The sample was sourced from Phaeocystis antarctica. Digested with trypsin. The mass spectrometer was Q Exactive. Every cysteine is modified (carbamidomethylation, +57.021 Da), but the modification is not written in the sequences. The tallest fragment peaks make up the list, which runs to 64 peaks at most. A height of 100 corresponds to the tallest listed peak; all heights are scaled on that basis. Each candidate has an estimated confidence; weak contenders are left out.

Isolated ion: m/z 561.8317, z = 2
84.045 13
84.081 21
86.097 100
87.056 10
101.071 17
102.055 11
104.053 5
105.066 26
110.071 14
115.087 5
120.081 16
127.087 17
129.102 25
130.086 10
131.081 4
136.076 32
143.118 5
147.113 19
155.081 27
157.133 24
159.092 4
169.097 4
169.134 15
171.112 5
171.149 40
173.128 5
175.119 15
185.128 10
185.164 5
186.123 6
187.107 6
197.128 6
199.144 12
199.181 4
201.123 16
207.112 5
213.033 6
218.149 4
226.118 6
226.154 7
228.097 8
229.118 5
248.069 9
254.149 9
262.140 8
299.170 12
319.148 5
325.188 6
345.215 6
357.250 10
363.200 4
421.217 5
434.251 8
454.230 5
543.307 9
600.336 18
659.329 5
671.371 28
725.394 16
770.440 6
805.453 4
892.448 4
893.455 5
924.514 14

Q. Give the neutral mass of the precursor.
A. Computed: 1121.649 Da. Method: (m/z − 1.00728) × 2.

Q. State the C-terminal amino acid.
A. Lysine [K].

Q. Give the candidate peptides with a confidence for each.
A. VVGPVAGPAIDK 99%

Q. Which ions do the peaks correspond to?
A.
84.081 → immonium K-NH3
86.097 → immonium L/I
129.102 → y1-H2O
130.086 → y1-NH3
147.113 → y1
171.149 → a2
199.144 → b2
226.118 → internal AGP
254.149 → internal VGP
262.140 → y2
325.188 → internal GPVA
434.251 → y9^2
600.336 → y6
671.371 → y7
770.440 → y8
924.514 → y10

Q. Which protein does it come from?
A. H(+)-exporting diphosphatase (PANT1444_LOCUS512, A0A7S0H5I9), residues 128 to 139.

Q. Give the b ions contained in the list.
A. b2.